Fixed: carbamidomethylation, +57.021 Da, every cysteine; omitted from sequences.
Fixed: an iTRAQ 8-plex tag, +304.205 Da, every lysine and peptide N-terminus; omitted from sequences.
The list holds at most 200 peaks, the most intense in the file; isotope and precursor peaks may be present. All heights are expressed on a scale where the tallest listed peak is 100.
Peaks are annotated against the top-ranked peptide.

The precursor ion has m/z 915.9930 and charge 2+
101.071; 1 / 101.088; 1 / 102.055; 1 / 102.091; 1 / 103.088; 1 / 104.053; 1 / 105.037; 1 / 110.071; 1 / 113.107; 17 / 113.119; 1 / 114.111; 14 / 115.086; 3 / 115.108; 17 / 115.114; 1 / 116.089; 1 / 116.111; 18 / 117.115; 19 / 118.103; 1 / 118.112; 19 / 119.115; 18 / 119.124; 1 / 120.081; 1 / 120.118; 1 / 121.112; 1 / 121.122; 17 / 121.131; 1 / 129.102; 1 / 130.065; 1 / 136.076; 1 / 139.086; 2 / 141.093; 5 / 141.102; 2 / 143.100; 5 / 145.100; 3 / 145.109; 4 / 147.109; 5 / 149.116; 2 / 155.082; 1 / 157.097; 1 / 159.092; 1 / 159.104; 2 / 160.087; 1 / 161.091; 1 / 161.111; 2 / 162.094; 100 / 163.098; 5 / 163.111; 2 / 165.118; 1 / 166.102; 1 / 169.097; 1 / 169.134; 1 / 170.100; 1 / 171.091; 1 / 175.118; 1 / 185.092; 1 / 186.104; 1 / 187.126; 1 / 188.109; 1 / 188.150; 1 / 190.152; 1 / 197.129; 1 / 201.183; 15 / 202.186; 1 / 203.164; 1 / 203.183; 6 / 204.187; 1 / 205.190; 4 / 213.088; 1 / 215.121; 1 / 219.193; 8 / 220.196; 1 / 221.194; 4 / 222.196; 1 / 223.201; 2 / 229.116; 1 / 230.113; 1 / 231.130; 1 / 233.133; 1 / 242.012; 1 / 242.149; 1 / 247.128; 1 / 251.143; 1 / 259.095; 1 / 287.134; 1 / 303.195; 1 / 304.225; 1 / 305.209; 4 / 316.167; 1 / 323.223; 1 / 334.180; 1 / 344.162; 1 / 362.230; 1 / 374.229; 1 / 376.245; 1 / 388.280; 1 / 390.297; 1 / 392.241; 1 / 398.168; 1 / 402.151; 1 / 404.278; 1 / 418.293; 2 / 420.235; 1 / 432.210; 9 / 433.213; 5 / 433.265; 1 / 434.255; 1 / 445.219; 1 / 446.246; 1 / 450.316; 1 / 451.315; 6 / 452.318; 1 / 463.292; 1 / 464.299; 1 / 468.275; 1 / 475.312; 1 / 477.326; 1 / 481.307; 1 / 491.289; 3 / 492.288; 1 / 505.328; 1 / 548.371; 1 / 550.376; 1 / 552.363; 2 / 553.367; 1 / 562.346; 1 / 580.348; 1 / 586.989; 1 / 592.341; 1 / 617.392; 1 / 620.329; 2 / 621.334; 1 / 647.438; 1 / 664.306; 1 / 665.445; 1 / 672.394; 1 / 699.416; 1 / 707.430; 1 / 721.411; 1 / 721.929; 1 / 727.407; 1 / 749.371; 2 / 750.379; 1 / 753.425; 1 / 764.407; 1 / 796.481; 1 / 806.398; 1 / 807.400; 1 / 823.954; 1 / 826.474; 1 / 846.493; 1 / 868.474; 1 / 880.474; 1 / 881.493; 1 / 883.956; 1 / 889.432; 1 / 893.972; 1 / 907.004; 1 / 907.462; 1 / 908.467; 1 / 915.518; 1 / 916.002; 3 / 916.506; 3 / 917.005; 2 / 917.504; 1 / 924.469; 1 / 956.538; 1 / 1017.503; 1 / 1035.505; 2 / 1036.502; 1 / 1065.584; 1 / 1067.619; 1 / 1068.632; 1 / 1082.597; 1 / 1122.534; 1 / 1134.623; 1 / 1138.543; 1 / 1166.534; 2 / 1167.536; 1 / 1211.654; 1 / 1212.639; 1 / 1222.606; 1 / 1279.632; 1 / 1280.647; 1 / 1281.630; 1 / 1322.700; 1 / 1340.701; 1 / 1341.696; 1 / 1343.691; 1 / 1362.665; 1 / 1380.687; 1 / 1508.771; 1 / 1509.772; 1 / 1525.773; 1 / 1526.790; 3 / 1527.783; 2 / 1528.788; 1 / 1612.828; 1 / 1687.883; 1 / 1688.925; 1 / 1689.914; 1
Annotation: 101.071 immonium Q, 102.055 immonium E, 104.053 immonium M, 113.107 reporter, 113.119 reporter, 114.111 reporter, 115.108 reporter, 115.114 reporter, 116.111 reporter, 117.115 reporter, 118.103 reporter, 118.112 reporter, 119.115 reporter, 120.118 reporter, 121.112 reporter, 121.122 reporter, 159.092 immonium W, 305.209 whole tag, 451.315 y1, 452.318 y1 M+1, 463.292 a1, 464.299 a1 M+1, 491.289 b1, 492.288 b1 M+1, 552.363 y2, 553.367 y2 M+1, 592.341 a2, 620.329 b2, 621.334 b2 M+1, 647.438 y3-H2O, 665.445 y3, 749.371 b3, 750.379 b3 M+1, 796.481 y4, 806.398 b4, 807.400 b4 M+1, 889.432 b5-H2O, 1035.505 b6, 1036.502 b6 M+1, 1065.584 y7-NH3, 1082.597 y7, 1138.543 a7, 1166.534 b7, 1167.536 b7 M+1, 1211.654 y8, 1279.632 b8, 1322.700 y9-H2O, 1340.701 y9, 1341.696 y9 M+1, 1362.665 b9-H2O, 1380.687 b9
Shortlist:
1. WEEGTQMLTK - fairly high, 90%
PTMs: only the fixed ones | Elemental formula: C67[13C]14H131N19[15N]2O24S | Theoretical neutral mass: 1829.9807 Da | Error: -5.0 ppm | Cleavages seen: 8 of 9 | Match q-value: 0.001 | Protein match: Universal stress protein (MAE_48380, B0JVR7) | Residues: 52-61 | Order not fixed by the main ion series: T5-Q6

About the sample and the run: Sample organism: Microcystis aeruginosa. Recorded for this sample: strain: FACHB-905; material: cells; medium: BG-11 with varied phosphorus; time: 7 days; mixed conditions: phosphorus 5.4 mg/L (2 replicates), 0.054 mg/L (3 replicates), 0 mg/L (3 replicates); fraction: SCX fraction 7. Peptides were generated by digestion with trypsin. Spectra from Q Exactive HF, fragmentation method HCD.